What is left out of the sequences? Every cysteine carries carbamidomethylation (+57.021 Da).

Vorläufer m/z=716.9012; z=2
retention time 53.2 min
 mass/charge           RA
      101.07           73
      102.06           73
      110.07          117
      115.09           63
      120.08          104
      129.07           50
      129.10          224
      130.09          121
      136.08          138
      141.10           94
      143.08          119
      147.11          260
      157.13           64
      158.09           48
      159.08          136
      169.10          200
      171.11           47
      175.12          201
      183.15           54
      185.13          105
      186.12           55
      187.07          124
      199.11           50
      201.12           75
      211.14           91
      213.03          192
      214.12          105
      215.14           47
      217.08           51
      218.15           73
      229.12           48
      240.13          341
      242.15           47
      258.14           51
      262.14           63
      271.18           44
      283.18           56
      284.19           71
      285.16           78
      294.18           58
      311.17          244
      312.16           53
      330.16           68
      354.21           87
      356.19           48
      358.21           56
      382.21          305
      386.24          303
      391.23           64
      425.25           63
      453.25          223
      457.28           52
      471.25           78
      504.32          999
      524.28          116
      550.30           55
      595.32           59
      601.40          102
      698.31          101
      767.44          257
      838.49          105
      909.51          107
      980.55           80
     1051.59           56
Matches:
- AAAPAAAAAPAAAAPAAK - high
PTMs: none; Elemental formula: C63H105N19O19; Mass error: +3.1 ppm; Matched intensity: 48%; Protein: Large ribosomal subunit protein uL10 (rplp-0, Q93572); Species: Caenorhabditis elegans; Neutral mass: 1431.788 Da; Specificity: one end was not made by the enzyme; Order not shown by the fragments: P10-A13, P15-A16
Peak assignments: a2 (115.09) | y1-H2O (129.10) | y1-NH3 (130.09) | b2 (143.08) | y1 (147.11) | a3 (186.12) | y2-NH3 (201.12) | b3 (214.12) | y2 (218.15) | internal AAP (240.13) | y3-H2O (271.18) | a4 (283.18) | internal AAAA (285.16) | b4 (311.17) | a5 (354.21) | b5 (382.21) | y4 (386.24) | a6 (425.25) | b6 (453.25) | y5 (457.28) | b7 (524.28) | b8 (595.32) | y9 (767.44) | y10 (838.49) | y11 (909.51) | y12 (980.55) | y13 (1051.59)

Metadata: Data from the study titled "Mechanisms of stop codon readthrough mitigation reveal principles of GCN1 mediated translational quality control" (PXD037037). Species in the dataset: Caenorhabditis elegans and Homo sapiens. The peptides result from digestion with trypsin. The instrument was Q Exactive HF, and the fragmentation method was HCD.